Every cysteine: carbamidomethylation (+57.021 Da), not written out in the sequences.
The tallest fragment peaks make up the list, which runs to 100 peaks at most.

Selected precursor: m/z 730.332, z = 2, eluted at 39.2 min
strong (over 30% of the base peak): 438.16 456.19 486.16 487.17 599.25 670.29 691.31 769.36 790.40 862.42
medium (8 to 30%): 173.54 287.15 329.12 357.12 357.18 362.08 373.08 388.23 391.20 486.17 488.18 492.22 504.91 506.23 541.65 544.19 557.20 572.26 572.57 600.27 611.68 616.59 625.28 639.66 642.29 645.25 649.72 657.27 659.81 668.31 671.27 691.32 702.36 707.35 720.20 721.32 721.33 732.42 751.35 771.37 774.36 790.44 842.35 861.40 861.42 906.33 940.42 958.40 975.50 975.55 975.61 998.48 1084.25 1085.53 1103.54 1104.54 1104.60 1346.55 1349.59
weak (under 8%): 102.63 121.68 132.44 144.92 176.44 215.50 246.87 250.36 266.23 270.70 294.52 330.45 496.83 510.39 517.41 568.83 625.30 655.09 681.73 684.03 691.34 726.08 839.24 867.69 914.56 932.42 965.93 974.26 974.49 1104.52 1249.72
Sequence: IY(ph)ELAVWDENK
P(correct): 99%
Mods: phosphorylation on Y2
Formula: C64H95N14O23P
Matched intensity: 34%
Bond coverage: 6 of 10
From protein: Zinc finger protein 318 (ZNF318, Q5VUA4)
Residues: 1953-1963
Precursor neutral mass: 1458.649 Da
Annotated peaks: y5 691.31, y7 861.40, y8 974.49, y9 1103.54, y10 1346.55, b2 357.12, b3 486.16, b4 599.25, b5 670.29, b6 769.36, y9-H2O 1085.53, b6-H2O 751.35, a2 329.12, a5 642.29, precursor-H2O^2 721.32, int. Y(ph)ELA 557.20

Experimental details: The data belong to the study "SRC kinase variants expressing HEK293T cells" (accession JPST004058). Organism(s): Homo sapiens. The sample: strain: HEK293T; material: cell lysate; extract: TiO2 phosphopeptide enrichment. Proteins were proteolysed with trypsin.